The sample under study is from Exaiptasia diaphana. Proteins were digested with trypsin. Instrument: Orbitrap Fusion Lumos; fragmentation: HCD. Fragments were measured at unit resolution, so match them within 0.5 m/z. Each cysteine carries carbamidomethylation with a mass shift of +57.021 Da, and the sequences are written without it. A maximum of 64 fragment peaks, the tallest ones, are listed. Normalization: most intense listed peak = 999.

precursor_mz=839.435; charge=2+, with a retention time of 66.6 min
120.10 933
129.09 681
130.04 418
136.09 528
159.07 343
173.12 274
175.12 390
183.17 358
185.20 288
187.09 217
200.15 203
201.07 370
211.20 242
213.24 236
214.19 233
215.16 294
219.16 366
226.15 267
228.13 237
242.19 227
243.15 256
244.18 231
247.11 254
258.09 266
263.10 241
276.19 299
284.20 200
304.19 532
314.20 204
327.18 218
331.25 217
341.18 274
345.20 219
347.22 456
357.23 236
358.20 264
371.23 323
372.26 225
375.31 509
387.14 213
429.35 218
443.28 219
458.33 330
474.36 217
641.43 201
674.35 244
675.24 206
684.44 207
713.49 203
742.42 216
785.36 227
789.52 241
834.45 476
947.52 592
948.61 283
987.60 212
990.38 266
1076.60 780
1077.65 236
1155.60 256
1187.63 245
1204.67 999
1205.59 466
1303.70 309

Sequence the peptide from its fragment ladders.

Precursor at m/z 839.435 and 2+, hence neutral mass 1676.855 Da.

In the y series, reading runs from the C-terminus and begins at water plus a proton (19.018):
y1 175.12: +156.10 = R
y3 345.20: +170.08 = possibly A + V, or G + L/I (order not shown)
y4 458.33: +113.13 = L/I
y6 674.35: +216.02 = possibly D + T, or E + S (order not shown)
y7 834.45: +160.10 = C(+57.02)
y8 947.52: +113.07 = L/I
y9 1076.60: +129.08 = E
y10 1204.67: +128.07 = K/Q
y11 1303.70: +99.03 = V
From: last y ion; to: whole peptide (MH+); difference: 374.16 = unidentified residues

b-ion series, N-terminus onward, starting at 1.007 (a proton):
b2 247.11: +246.10 = possibly D + M, or F + V, or M(+15.99) + V (order not shown)
b3 304.19: +57.08 = G
b4 375.31: +71.12 = A

These steps get as far as [246.10]GAV(K/Q)ELC[216.02]L[170.08]R, leaving the gaps open. I and L are not distinguished.

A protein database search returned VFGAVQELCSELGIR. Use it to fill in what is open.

VF weighs 246.137, for the gap of 246.10.
SE weighs 216.075, for the gap of 216.02.
GI weighs 170.106, for the gap of 170.08.
Calculated mass 1676.856 Da; observed 1676.855 Da.

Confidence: very high
Peaks accounted for: 120.10 -> imm. F, 175.12 -> y1, 219.16 -> a2, 247.11 -> b2, 276.19 -> a3, 304.19 -> b3, 327.18 -> y3-18, 345.20 -> y3, 347.22 -> a4, 357.23 -> b4-18, 375.31 -> b4, 458.33 -> y4, 474.36 -> b5 or y8^2, 674.35 -> y6, 713.49 -> b7-18, 834.45 -> y7, 947.52 -> y8, 948.61 -> y8 isotope, 1076.60 -> y9, 1077.65 -> y9 isotope, 1187.63 -> y10-17, 1204.67 -> y10, 1205.59 -> y10 isotope, 1303.70 -> y11